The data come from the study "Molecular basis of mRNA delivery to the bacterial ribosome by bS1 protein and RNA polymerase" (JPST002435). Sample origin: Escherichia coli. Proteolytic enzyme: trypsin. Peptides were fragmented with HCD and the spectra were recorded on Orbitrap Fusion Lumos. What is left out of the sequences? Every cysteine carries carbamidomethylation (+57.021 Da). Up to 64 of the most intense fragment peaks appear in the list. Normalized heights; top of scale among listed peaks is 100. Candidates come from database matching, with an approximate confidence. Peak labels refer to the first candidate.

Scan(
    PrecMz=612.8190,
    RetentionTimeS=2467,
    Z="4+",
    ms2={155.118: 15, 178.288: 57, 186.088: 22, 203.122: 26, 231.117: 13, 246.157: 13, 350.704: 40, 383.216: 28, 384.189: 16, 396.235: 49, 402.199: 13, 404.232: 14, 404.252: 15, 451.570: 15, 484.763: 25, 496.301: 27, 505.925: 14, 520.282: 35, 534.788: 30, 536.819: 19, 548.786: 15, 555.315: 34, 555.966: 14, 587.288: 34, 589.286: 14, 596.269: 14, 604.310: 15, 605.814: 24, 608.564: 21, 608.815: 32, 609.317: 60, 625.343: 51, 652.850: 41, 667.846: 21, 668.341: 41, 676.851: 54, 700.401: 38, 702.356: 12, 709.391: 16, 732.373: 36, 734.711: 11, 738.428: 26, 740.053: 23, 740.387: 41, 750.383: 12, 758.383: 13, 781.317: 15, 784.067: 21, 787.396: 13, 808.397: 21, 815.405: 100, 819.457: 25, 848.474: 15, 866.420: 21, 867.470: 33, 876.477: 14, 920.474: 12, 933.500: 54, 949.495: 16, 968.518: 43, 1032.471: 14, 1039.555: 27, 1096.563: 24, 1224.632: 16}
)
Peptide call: not identified
Precursor neutral mass: 2447.247 Da